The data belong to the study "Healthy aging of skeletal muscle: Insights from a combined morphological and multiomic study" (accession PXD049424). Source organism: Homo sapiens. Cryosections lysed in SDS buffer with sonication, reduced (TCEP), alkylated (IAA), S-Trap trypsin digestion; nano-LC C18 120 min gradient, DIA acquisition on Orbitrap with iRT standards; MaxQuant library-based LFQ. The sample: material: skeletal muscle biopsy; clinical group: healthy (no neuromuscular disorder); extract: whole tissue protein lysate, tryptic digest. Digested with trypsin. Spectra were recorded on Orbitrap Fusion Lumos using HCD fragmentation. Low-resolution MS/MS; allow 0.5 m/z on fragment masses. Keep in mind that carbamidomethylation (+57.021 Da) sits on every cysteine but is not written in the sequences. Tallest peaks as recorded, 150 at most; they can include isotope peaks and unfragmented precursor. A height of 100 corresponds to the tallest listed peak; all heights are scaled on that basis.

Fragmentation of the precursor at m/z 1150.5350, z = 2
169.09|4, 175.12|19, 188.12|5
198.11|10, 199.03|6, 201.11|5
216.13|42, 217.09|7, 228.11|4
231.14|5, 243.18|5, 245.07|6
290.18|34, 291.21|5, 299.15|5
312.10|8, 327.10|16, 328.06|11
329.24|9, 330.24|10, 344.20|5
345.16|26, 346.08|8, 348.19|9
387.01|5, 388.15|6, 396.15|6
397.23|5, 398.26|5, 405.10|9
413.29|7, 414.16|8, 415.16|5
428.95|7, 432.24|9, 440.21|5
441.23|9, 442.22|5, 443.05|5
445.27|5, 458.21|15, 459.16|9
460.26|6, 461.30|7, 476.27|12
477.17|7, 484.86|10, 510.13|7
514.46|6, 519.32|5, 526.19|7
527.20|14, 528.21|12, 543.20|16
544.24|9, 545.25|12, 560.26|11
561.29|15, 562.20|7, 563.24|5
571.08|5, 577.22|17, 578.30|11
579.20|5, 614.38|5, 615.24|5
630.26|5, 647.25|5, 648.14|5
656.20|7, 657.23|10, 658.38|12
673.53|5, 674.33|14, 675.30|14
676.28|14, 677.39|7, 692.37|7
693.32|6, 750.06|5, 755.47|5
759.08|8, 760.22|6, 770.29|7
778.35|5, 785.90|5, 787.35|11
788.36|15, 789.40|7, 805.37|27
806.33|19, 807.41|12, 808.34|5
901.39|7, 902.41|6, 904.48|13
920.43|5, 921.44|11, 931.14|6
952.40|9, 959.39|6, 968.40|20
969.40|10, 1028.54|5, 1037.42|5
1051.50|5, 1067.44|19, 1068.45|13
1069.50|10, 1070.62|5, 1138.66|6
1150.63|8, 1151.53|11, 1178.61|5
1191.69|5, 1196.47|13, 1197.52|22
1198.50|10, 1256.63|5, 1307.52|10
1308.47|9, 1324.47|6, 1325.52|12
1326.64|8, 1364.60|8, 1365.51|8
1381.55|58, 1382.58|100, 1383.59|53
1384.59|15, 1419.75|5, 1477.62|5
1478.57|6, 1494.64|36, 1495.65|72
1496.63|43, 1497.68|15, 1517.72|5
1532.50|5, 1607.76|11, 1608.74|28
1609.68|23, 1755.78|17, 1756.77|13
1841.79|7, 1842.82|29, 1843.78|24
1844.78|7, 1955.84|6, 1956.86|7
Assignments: no assignments
Candidate peptides: unidentified
Measured neutral mass: 2299.055 Da